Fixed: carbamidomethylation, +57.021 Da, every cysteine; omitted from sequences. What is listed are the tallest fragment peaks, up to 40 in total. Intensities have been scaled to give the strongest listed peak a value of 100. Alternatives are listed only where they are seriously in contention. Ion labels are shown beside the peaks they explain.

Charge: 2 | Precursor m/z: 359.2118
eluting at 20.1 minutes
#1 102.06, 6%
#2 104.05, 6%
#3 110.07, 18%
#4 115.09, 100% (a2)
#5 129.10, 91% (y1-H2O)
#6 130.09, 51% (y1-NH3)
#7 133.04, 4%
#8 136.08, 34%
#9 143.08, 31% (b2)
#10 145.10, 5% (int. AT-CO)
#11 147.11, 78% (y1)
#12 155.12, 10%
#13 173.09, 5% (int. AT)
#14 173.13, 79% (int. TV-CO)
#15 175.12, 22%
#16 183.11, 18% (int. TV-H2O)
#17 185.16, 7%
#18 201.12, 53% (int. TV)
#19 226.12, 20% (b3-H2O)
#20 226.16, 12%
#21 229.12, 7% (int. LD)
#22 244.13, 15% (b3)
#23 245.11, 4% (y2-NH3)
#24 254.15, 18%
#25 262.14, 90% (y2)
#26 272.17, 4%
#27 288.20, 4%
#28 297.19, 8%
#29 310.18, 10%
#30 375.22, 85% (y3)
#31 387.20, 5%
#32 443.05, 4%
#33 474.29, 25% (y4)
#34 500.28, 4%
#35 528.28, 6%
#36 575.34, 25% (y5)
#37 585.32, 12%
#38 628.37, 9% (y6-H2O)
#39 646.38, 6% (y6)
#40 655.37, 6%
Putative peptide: AATVLDK
Assignment confidence: high
Also possible: none in contention
Mods: none
Molecular formula: C31H56N8O11
Theoretical neutral mass: 716.4069 Da
Bonds covered: 6 of 6
Measured neutral mass: 716.409 Da
Order not shown by the fragments: none

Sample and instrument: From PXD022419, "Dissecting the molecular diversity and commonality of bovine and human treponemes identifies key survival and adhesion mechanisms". Proteins were cut into peptides with trypsin. Source instrument: Q Exactive.